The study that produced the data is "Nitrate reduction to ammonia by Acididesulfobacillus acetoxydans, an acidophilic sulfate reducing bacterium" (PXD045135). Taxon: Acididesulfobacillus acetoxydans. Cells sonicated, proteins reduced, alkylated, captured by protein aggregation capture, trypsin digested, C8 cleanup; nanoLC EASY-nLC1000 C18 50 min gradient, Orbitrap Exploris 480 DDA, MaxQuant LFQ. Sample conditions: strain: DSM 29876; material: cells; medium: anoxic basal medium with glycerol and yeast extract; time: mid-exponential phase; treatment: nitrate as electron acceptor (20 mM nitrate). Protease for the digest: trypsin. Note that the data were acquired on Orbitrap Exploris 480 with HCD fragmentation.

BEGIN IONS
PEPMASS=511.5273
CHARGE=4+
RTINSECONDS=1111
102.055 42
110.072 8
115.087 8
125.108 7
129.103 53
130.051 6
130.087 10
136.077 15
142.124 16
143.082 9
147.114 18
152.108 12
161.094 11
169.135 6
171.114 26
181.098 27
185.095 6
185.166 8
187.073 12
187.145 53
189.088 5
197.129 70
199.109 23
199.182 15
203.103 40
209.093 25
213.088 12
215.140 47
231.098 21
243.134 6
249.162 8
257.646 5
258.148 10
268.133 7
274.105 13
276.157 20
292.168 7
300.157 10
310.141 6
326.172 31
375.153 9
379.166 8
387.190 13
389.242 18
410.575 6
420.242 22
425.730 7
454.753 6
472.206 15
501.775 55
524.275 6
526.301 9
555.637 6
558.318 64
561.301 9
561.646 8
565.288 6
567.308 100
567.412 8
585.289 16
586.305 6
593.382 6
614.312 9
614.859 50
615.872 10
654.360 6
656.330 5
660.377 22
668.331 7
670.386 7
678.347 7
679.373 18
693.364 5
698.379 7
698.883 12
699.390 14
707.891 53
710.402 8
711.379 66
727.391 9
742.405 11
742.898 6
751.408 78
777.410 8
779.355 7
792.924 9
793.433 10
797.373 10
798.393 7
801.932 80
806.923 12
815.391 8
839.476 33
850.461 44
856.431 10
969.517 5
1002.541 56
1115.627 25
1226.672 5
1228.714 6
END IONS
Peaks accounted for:
| m/z | ion |
|---|---|
| 147.11 | y1 |
| 276.16 | y2 |
| 389.24 | y3 |
| 526.30 | y4 |
| 654.36 | y5 |
| 711.38 | y6 |
| 839.48 | y7 |
| 420.24 | y7^2 |
| 1002.54 | y8 |
| 501.78 | y8^2 |
| 1115.63 | y9 |
| 558.32 | y9^2 |
| 1228.71 | y10 |
| 614.86 | y10^2 |
| 707.89 | y12^2 |
| 751.41 | y13^2 |
| 801.93 | y14^2 |
| 850.46 | y15^2 |
| 567.31 | y15^3 |
| 425.73 | y15^4 |
| 215.14 | b2 |
| 129.10 | y1-H2O |
| 130.09 | y1-NH3 |
| 258.15 | y2-H2O |
| 698.88 | y12-H2O^2 |
| 742.41 | y13-H2O^2 |
| 742.90 | y13-NH3^2 |
| 792.92 | y14-H2O^2 |
| 197.13 | b2-H2O |
| 326.17 | b3-H2O |
| 524.28 | b5-H2O |
| 668.33 | b7-H2O |
| 797.37 | b8-H2O |
| 187.15 | a2 |
| 161.09 | int(TS-CO) |
| 171.11 | int(PT-CO) |
| 181.10 | int(PT-H2O) |
| 187.07 | int(GE) |
| 189.09 | int(TS) |
| 199.11 | int(PT) |
| 203.10 | int(TE-CO) |
| 213.09 | int(TE-H2O) |
| 231.10 | int(TE) |
| 243.13 | int(EI) |
| 274.11 | int(SGE) |
| 292.17 | int(YK) |
| 300.16 | int(GEI) |
| 375.15 | int(TSGE) |
| 387.19 | int(SGEI) |
| 472.21 | int(PTSGE) |
| 585.29 | int(PTSGEI) |
| 102.06 | Imm-E |
| 110.07 | Imm-H |
| 136.08 | Imm-Y |
| 699.39 | y12-H2O^2 iso1 |
Candidate sequences:
- LTEPTSGEIIYKGQHLEK (firm, 99%)
PTMs: none | Elemental formula: C91H147N23O30 | Explained intensity: 79% | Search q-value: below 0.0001 | Protein match: ABC transporter (DEACI_2835, A0A8S0WGT0) | Location: 81-98 | Observed mass: 2042.080 Da | Order taken from the database: L1-T2, G7-E8